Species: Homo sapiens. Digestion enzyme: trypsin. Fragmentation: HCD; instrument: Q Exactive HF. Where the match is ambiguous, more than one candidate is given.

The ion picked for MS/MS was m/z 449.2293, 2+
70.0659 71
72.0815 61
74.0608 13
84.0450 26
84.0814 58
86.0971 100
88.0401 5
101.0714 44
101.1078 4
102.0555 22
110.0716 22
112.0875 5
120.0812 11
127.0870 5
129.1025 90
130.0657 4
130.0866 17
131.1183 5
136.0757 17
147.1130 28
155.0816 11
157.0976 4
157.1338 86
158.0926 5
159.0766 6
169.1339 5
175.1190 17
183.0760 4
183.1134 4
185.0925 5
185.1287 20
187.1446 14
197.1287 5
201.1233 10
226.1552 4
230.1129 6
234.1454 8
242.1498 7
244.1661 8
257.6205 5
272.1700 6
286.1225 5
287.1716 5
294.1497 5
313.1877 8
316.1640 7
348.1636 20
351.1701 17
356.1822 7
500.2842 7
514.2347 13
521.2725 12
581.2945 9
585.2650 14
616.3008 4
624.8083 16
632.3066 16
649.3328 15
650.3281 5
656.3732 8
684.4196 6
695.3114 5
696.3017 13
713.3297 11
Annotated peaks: 86.10 imm(L/I), 129.10 y1-H2O+, 157.13 a2+, 84.08 imm(K-NH3), 101.07 imm(Q), 147.11 y1+, 84.05 imm(Q-NH3), 185.13 b2+, 136.08 imm(Y), 351.17 y3+, 130.09 y1-NH3+, 649.33 y6-CH4SO+, 585.27 y5+, 696.30 y6-NH3+, 514.23 y4+, 521.27 y5-CH4SO+, 713.33 y6+, 313.19 b3+, 287.17 y3-CH4SO+, 257.62 y4++, 294.15 y2+, 101.11 imm(K)
Shortlist: {"AIQAYGM[+15.9949]K": "90%"}
Calculated monoisotopic mass: 896.4426 Da | Precursor error: +1.6 ppm | Measured neutral mass: 896.444 Da | Residues whose order the peaks leave open: A1-I2